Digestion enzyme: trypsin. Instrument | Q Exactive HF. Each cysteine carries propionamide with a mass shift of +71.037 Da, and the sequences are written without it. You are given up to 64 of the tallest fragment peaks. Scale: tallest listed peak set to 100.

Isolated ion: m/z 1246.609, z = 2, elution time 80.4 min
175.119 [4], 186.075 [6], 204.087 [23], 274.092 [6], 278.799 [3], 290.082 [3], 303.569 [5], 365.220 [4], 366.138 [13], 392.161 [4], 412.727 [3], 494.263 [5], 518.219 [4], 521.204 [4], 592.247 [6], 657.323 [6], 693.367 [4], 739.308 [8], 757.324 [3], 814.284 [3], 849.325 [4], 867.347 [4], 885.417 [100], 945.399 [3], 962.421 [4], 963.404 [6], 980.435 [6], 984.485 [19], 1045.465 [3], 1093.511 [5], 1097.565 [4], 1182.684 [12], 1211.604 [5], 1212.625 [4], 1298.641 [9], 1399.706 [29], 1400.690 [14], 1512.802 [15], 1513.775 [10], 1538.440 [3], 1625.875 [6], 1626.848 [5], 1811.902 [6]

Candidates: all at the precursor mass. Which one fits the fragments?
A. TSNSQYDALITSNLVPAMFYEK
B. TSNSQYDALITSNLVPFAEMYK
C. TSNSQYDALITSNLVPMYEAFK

The peptide is TSNSQYDALITSNLVPMYEAFK (C).

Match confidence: firm
Assigned peaks: y3 +AFK (365.220); y4 +E (494.263); y5 +Y (657.323); y7 +PM (885.417); y8 +V (984.485); y9 +L (1097.565); y10 +N (1211.604); y11 +S (1298.641); y12 +T (1399.706); y13 +I (1512.802); y14 +L (1625.875); y16 +DA (1811.902); b5 (518.219); b8 +YDA (867.347); b9 +L (980.435); b10 +I (1093.511); b8-H2O (849.325); b9-H2O (962.421); b9-NH3 (963.404); int PMY (392.161); int PMYE (521.204); int PMYEA (592.247); int PMYEAF (739.308)